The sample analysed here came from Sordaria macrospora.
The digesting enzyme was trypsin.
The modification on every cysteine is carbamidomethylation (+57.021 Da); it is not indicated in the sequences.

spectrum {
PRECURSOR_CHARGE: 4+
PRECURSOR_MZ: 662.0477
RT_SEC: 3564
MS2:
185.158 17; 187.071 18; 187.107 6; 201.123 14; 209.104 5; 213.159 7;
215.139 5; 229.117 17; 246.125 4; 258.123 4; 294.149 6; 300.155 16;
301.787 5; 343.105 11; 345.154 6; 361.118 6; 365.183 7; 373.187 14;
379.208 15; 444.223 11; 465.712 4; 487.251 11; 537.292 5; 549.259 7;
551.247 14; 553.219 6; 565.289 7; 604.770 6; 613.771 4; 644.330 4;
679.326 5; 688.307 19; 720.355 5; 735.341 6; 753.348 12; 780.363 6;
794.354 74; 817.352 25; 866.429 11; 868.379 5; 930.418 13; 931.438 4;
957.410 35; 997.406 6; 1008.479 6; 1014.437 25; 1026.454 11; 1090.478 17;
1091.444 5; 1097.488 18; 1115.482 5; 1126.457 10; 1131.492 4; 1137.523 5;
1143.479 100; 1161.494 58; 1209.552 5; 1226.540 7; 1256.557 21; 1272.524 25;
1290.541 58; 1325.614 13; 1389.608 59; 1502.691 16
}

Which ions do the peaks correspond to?
294.149 y(2) +M[Oxidation]K, 365.183 y(3) +A, 551.247 y(5) +GE, 688.307 y(6) +H, 817.352 y(7) +E, 930.418 y(8) +I, 465.712 y(8)(2+), 1090.478 y(9) +C, 1161.494 y(10) +A, 1290.541 y(11) +E, 1389.608 y(12) +V, 1502.691 y(13) +L, 379.208 b(4), 565.289 b(5) +W, 679.326 b(6) +N, 794.354 b(7) +D, 957.410 b(8) +Y, 1014.437 b(9) +G, 1143.479 b(10) +E, 1256.557 b(11) +L, 487.251 y(5)-CH4SO, 753.348 y(7)-CH4SO, 866.429 y(8)-CH4SO, 1226.540 y(11)-CH4SO, 1272.524 y(11)-H2O, 1325.614 y(12)-CH4SO, 997.406 b(9)-NH3, 1126.457 b(10)-NH3, 537.292 a(5), 1115.482 a(10), 187.071 internal GE, 201.123 internal VE-CO, 209.104 internal AH, 213.159 internal LV, 229.117 internal VE, 300.155 internal GEL, 343.105 internal EAC-H2O, 361.118 internal EAC

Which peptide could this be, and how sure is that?
AVAHWNDYGELVEACIEHGEAM[Oxidation]K
Probability: 99%

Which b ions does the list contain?
b4, b5, b6, b7, b8, b9, b10 and b11.

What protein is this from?
pyridoxal 5'-phosphate synthase (glutamine hydrolyzing) (SMACR_04671, A0A8S8ZUG5), residues 265 to 287.